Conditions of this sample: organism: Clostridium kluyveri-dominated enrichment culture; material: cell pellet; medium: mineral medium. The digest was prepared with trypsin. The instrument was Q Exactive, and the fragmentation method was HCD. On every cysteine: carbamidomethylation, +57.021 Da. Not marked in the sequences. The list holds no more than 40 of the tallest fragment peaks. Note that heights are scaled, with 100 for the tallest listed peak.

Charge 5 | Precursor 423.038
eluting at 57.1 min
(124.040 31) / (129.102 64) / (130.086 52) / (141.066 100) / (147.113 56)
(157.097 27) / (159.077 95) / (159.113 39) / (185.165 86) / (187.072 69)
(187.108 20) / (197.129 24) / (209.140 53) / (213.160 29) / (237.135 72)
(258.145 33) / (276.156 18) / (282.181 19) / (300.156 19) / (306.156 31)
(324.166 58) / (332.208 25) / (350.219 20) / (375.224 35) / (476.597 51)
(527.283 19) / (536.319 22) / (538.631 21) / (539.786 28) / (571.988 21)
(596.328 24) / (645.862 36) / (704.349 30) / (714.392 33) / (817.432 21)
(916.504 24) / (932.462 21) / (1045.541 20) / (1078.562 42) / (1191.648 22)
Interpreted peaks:
y1	147.113
y2	276.156
y3	375.224
y9	1078.562
y9²⁺	539.786
y10	1191.648
y10²⁺	596.328
y11²⁺	645.862
y12²⁺	714.392
y12³⁺	476.597
y14³⁺	538.631
b2	157.097
y1-NH3	130.086
a2	129.102
a3	258.145
int. SVH-H2O	306.156
int. SVH	324.166
int. HVI	350.219
int. PRPHTD	704.349
First choice: VGEVISVHVIPRPHTDVEK
Confidence: tentative, 45%
Other contenders: VGELVSVHVIPRPHTDVEK [tentative, 45%]
The fragments do not clearly separate these candidates.
Measured neutral mass: 2110.154 Da